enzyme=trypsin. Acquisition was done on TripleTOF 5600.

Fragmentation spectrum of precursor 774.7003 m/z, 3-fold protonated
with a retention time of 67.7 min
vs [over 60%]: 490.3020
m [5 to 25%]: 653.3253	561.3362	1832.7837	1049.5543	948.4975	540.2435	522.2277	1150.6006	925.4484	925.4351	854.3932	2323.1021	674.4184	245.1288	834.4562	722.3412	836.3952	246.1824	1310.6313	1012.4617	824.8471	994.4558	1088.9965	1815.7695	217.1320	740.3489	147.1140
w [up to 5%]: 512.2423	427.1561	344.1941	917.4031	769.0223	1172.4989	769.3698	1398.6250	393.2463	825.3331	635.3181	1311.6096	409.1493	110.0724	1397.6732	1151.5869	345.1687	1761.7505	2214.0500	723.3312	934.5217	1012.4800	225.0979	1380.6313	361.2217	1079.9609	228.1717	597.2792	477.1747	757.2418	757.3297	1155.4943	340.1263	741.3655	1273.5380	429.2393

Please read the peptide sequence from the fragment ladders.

The precursor is at m/z 774.7003, its charge is 3+, and its neutral mass is 2321.079 Da.

Start at 19.018 (water plus a proton) and follow the y series from the C-terminus:
y1 147.1140: +128.0962 = K
y2 246.1824: +99.0684 = V
y3 393.2463: +147.0639 = F
y4 490.3020: +97.0557 = P
y5 561.3362: +71.0342 = A
y6 674.4184: +113.0822 = L/I
y7 834.4562: +160.0378 = C(+57.02)
y8 948.4975: +114.0413 = N
y9 1049.5543: +101.0568 = T
y10 1150.6006: +101.0463 = T
y11 1310.6313: +160.0307 = C(+57.02)
y12 1397.6732: +87.0419 = S
Last y ion to whole peptide (MH+): 924.41 = a gap of unknown composition

b ladder as read from the N-terminus, with a proton (1.007) as the base:
b2 225.0979: +224.0906 = a gap that fits H + S (order open)
b3 340.1263: +115.0284 = D
b4 427.1561: +87.0298 = S
b5 540.2435: +113.0874 = L/I
b6 653.3253: +113.0818 = L/I
b7 740.3489: +87.0236 = S
b8 854.3932: +114.0443 = N
b9 925.4351: +71.0419 = A
b10 1012.4617: +87.0266 = S
b11 1172.4989: +160.0372 = C(+57.02)
b12 1273.5380: +101.0391 = T
b? 1761.7505: +488.2125 = a gap of unknown composition
b? 1832.7837: +71.0332 = A

Reading, N- to C-terminus: (224.0906 Da)DSLLSNASC(cam)TTNC(cam)LAPFVK (unresolved stretches are given as masses). Read L as L or I.

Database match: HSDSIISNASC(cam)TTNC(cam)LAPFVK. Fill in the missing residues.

HS accounts for the 224.0906 gap (calc. 224.091).
Calculated mass 2321.078 Da; observed 2321.079 Da.

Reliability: firm, 99%
Assignments: 490.30 y4, 653.33 b6, 561.34 y5, 1832.78 b17, 1049.55 y9, 948.50 y8, 540.24 b5, 522.23 b5-H2O, 1150.60 y10, 925.44 b9, 854.39 b8, 674.42 y6, 245.13 int(PF), 834.46 y7, 722.34 b7-H2O, 836.40 b8-H2O, 246.18 y2, 1310.63 y11, 1012.46 b10, 824.85 b15(2+), 994.46 b10-H2O, 1815.77 b17-NH3, 217.13 int(PF-CO), 740.35 b7, 147.11 y1, 512.24 a5, 427.16 b4, 344.19 int(PFV), 769.02 precursor-NH3(3+), 1172.50 b11, 393.25 y3, 635.32 b6-H2O, 409.15 b4-H2O, 110.07 imm. H, 1397.67 y12, 1761.75 b16, 225.10 b2, 1380.63 y12-NH3, 1079.96 b20-NH3(2+), 228.17 y2-H2O, 477.17 int(C(cam)TTN), 1155.49 b11-NH3, 340.13 b3, 1273.54 b12